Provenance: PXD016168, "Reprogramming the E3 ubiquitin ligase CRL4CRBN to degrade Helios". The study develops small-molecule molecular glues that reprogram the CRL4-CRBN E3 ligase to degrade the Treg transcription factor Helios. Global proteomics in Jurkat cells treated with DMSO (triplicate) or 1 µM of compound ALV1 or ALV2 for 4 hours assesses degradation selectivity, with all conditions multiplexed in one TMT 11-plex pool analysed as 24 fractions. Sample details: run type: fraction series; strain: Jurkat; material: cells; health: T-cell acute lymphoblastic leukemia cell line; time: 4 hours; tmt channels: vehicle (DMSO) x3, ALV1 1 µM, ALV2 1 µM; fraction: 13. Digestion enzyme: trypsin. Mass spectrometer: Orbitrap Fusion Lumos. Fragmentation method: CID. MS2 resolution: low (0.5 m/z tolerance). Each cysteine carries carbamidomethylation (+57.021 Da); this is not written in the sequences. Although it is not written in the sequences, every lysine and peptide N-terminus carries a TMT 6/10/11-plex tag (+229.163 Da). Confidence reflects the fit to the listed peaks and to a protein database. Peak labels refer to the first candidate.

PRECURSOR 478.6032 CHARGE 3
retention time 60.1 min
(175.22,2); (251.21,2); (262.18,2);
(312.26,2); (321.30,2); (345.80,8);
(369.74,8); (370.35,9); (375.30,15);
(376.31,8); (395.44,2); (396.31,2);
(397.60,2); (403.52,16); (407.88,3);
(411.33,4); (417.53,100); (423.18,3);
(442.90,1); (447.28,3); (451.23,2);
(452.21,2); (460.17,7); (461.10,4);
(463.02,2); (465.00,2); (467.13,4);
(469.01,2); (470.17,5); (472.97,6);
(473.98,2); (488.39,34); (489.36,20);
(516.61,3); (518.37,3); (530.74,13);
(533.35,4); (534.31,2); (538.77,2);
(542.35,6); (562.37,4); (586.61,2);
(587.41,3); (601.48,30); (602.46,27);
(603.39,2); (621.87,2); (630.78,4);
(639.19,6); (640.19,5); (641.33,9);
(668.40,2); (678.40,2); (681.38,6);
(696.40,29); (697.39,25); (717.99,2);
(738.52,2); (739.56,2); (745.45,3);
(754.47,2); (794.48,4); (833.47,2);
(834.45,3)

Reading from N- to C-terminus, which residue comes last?
Residue: arginine (R).

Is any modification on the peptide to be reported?
Modifications to report: none.

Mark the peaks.
* 175.22 = y1
* 262.18 = y2
* 375.30 = y3
* 488.39 = y4
* 601.48 = y5
* 738.52 = y6
* 369.74 = y6^2
* 533.35 = b3
* 696.40 = b4
* 833.47 = b5
* 417.53 = b5^2
* 530.74 = b7^2
* 678.40 = b4-18

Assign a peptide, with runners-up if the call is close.
ESSYHLLISR
Confidence: very high

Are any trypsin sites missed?
Missed sites: 0.

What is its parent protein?
Bridge-like lipid transfer protein family member 3A (BLTP3A, Q6BDS2), residues 321 to 330.

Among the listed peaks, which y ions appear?
y1, y2, y3, y4, y5 and y6.